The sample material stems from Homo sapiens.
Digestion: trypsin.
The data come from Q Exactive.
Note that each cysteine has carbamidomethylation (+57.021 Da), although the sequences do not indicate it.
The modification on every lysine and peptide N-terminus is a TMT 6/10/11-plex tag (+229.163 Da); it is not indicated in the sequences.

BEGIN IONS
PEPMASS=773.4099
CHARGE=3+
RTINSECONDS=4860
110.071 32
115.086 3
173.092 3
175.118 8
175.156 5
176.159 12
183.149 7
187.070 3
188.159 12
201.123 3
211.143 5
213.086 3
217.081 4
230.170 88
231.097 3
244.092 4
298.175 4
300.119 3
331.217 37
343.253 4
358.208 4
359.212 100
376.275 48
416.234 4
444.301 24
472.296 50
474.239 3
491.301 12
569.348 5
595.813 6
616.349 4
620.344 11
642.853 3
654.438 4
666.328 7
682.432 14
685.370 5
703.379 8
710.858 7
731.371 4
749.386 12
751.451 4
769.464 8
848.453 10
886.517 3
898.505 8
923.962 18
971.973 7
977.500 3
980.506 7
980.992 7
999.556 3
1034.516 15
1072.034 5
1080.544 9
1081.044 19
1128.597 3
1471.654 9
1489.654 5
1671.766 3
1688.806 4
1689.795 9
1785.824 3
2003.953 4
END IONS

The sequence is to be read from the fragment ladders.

Precursor (3+) at m/z 773.4099: neutral mass 2317.208 Da.

Stepping through the y ions from the C-terminus, beginning from water plus a proton (19.018):
y1 376.275: +357.257 = K(+229.16)
y2 491.301: +115.026 = D
y3 620.344: +129.043 = E
y4 749.386: +129.042 = E
y5 848.453: +99.067 = V
y6 977.500: +129.047 = E
y7 1034.516: +57.016 = G
Delta mass, final y ion to intact peptide (MH+): 1283.70 = a gap of unknown composition

Take a proton (1.007) as the start and read the b series from the N-terminus:
b1 359.212: +358.205 = E with the terminal +229.16
b2 472.296: +113.084 = L/I
b3 569.348: +97.052 = P
b4 682.432: +113.084 = L/I
b5 769.464: +87.032 = S
b6 898.505: +129.041 = E
b7 999.556: +101.051 = T
b8 1128.597: +129.041 = E

From b 1128.597, y 1034.516 and the neutral mass: 156.11 = R

Answer: the peptide is EIPLSETERGEVEEDK, with calculated mass 2317.205 Da. The masses do not tell L from I, so that choice is not read from the ladders.

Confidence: 0.99
Ion assignments: 359.212 = b1; 230.170 = tag ion; 472.296 = b2; 376.275 = y1; 331.217 = a1; 444.301 = a2; 923.962 = y14++; 1034.516 = y7; 682.432 = b4; 491.301 = y2; 749.386 = y4; 620.344 = y3; 848.453 = y5; 769.464 = b5; 898.505 = b6; 183.149 = IP-CO internal; 971.973 = b15++; 980.506 = y15++; 710.858 = y10++; 595.813 = y8++; 569.348 = b3; 211.143 = IP internal; 731.371 = y4-H2O; 751.451 = b5-H2O; 654.438 = a4; 217.081 = SE internal; 298.175 = PLS internal; 642.853 = b9++; 213.086 = ET-H2O internal; 1128.597 = b8; 999.556 = b7; 231.097 = ET internal; 977.500 = y6; 187.070 = GE internal; 201.123 = LS internal